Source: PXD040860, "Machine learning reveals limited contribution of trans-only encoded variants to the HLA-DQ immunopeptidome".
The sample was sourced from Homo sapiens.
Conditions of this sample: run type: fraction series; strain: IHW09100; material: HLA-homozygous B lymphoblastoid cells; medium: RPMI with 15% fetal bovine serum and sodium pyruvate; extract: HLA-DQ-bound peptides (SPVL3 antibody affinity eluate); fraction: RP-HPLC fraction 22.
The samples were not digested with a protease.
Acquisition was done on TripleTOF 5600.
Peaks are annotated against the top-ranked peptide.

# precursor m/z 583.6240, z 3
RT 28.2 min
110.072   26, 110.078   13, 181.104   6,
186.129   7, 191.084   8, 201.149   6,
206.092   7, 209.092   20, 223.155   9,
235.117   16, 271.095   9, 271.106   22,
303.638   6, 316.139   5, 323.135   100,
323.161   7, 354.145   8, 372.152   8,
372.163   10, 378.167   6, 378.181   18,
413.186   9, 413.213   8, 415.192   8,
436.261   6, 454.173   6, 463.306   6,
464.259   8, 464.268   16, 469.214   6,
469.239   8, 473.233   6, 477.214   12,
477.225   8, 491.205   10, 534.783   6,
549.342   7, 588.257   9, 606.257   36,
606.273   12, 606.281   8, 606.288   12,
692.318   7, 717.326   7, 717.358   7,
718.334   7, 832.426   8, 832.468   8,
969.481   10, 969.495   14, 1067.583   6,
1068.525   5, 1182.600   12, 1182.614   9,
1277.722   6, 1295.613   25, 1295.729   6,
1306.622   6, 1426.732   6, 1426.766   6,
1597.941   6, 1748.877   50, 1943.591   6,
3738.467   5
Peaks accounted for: 271.11 (y2 +HD), 372.15 (y3 +T), 606.26 (y5 +PH), 303.64 (y5^2), 832.43 (y7 +LL), 969.50 (y8 +H), 1068.53 (y9 +V), 534.78 (y9^2), 1182.60 (y10 +N), 1426.73 (y12 +ML), 209.09 (b2 +(pyro)-QP), 323.14 (b3 +N), 454.17 (b4 +M), 354.15 (y3-H2O), 491.21 (y4-H2O), 588.26 (y5-H2O), 191.08 (b2-H2O), 181.10 (a2), 235.12 (int PH), 463.31 (int VHLL), 464.26 (int LNVH), 473.23 (int PHTH), 110.07 (imm H)
Peptide: (pyro)-QPNMLNVHLLPHTHD
Confidence: almost certain
Modified residues: cyclisation to pyroglutamate on the N-terminus
Chemical formula: C77H117N23O22S
Calculated mass: 1747.8464 Da
Intensity explained: 47%
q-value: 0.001
Organism: Homo sapiens
Observed mass: 1747.850 Da
Residues the ladder does not order: Q1-P2, P11-H12, H14-D15